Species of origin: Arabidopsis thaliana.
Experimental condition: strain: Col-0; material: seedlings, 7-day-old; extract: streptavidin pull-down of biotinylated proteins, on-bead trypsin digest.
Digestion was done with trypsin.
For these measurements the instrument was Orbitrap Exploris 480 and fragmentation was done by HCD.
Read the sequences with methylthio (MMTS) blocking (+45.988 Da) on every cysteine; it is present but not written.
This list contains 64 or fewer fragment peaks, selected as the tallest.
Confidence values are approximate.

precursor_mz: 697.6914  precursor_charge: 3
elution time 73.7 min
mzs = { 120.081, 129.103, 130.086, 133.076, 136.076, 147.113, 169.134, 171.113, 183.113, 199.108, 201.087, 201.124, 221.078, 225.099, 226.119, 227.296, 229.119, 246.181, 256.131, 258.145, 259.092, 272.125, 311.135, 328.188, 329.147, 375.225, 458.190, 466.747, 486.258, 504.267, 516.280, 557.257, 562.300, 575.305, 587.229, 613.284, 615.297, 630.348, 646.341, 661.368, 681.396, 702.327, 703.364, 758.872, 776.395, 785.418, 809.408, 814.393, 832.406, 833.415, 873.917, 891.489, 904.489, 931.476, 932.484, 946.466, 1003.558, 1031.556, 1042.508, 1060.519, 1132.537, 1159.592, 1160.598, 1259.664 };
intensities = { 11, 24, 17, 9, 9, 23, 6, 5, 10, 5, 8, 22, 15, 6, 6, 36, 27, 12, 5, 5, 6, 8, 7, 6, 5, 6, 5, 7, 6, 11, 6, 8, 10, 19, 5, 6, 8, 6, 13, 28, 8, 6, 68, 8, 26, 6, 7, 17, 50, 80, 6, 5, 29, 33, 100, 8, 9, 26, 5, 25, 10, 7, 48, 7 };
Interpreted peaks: [(129.10, "y1-H2O"), (130.09, "y1-NH3"), (136.08, "imm(Y)"), (147.11, "y1"), (201.09, "internal AE"), (201.12, "internal VE-CO"), (229.12, "internal VE"), (246.18, "y2"), (259.09, "internal EE"), (272.13, "internal VN[Deamidated]G"), (328.19, "internal IVN[Deamidated]"), (329.15, "internal EGAA"), (375.23, "y3"), (466.75, "b8(2+)"), (486.26, "y4-H2O"), (504.27, "y4"), (516.28, "b9(2+)"), (562.30, "b4"), (575.31, "y5"), (646.34, "y6"), (661.37, "b5"), (703.36, "y7"), (776.40, "b6"), (814.39, "y8-H2O"), (832.41, "y8"), (833.42, "b7"), (904.49, "a8"), (931.48, "y9"), (932.48, "b8"), (1003.56, "a9"), (1031.56, "b9"), (1042.51, "y10-H2O"), (1060.52, "y10"), (1159.59, "y11"), (1160.60, "b10"), (1259.66, "b11")]
Leading candidate: RYEIVN[Deamidated]GVVEVEGAAEEVK
Estimated confidence: 99%
Other possibilities: none
Modified residues: deamidation on N6
Elemental formula: C91H147N23O33
Matched intensity: 78%
Bonds covered: 15 of 18
Residues the ladder does not order: R1-I4